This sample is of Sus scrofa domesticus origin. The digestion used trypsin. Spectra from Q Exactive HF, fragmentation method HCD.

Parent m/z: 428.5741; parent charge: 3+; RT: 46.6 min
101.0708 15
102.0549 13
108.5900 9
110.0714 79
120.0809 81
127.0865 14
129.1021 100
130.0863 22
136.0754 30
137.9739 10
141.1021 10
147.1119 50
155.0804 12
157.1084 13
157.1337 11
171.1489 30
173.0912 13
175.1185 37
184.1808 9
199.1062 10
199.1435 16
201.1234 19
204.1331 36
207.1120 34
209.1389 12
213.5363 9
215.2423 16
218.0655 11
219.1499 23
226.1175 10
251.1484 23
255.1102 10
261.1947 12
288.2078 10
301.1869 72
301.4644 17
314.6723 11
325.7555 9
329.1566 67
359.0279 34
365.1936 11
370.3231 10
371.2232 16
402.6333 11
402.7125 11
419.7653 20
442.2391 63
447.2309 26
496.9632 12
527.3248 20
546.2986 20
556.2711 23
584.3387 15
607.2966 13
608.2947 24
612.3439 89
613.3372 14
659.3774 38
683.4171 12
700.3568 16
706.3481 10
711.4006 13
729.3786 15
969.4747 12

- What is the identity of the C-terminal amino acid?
  K = lysine.

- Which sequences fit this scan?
  RGDIIGVQGSPGK - 99%

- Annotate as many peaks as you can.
  Imm-Q: 101.0708
y1-H2O: 129.1021
y1-NH3: 130.0863
y1: 147.1119
y2: 204.1331
y3: 301.1869
b3: 329.1566
y8++: 365.1936
b4: 442.2391
y6-NH3: 556.2711
b6: 612.3439
a7: 683.4171
b7: 711.4006
y8: 729.3786

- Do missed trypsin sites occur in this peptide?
  The chain stayed uncut after R1, which makes 1.

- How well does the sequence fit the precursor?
  The calculated m/z equals 428.5737; accordingly, the error equals +0.9 ppm.